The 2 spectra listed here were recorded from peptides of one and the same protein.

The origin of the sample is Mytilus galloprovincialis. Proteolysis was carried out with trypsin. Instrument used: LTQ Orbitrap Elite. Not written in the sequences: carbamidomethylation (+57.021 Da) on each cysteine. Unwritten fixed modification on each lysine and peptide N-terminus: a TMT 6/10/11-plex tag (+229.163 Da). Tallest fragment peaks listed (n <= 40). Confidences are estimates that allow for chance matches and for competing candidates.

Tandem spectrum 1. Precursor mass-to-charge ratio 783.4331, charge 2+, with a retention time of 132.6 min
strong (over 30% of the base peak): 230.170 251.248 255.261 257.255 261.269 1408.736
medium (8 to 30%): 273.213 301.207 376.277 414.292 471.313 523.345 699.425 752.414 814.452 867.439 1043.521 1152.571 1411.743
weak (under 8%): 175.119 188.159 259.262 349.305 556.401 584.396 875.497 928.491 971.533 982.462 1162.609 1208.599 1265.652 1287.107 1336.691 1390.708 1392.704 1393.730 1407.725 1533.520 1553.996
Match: ALGLDDNDFK
Confidence: 99%
Assigned peaks: 230.170 tag ion | 273.213 a1 | 301.207 b1 | 376.277 y1 | 414.292 b2 | 471.313 b3 | 523.345 y2 | 556.401 a4 | 584.396 b4 | 699.425 b5 | 752.414 y4 | 814.452 b6 | 867.439 y5 | 928.491 b7 | 982.462 y6 | 1043.521 b8 | 1152.571 y8 | 1265.652 y9

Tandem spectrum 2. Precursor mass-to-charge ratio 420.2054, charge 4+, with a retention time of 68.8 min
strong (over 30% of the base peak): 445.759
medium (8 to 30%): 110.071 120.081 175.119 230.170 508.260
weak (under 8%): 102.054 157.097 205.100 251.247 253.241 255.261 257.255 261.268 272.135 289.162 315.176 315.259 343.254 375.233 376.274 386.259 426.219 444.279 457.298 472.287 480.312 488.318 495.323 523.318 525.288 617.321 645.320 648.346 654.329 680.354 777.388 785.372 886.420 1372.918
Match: YDHFTMEVHNR
Confidence: 99%
Assigned peaks: 102.054 imm E | 110.071 imm H | 120.081 imm F | 175.119 y1 | 205.100 y3-17^2 | 230.170 tag ion | 272.135 y2-17 | 289.162 y2 | 426.219 y3 | 508.260 b2 | 525.288 y4 | 617.321 a3 | 645.320 b3 | 654.329 y5 | 785.372 y6 | 886.420 y7

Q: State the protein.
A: Myosin VI (MGAL_10B023042, A0A8B6H0Z6).

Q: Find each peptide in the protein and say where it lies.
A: YDHFTMEVHNR (542-552), ALGLDDNDFK (750-759).

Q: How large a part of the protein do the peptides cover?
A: 21/1258 residues (2%).